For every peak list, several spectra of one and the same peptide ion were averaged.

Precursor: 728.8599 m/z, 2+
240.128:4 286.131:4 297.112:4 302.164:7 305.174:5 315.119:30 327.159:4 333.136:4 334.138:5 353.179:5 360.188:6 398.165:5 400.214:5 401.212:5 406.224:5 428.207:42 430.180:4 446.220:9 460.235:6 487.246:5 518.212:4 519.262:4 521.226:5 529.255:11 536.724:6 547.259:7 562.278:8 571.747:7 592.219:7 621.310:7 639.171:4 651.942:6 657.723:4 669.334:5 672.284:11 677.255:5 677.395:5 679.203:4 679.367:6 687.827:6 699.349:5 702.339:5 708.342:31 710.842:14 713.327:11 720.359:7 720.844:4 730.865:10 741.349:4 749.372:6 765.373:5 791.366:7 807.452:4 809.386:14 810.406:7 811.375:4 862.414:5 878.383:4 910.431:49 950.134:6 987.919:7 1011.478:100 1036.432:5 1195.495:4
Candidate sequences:
* TSGSITTTSQSTTGK: 99%
Mods: none
Chemical formula: C57H101N17O27
Calculated monoisotopic mass: 1455.7053 Da
Ion assignments:
- 302.164: internal-SIT
- 305.174: y3
- 315.119: b4-H2O
- 333.136: b4
- 406.224: y4
- 428.207: b5-H2O
- 446.220: b5
- 519.262: a6
- 529.255: b6-H2O
- 547.259: b6
- 621.310: y6
- 708.342: y7
- 791.366: y8-H2O
- 809.386: y8
- 910.431: y9
- 1011.478: y10

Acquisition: Biological source: Zea mays. The experiment used CID for fragmentation.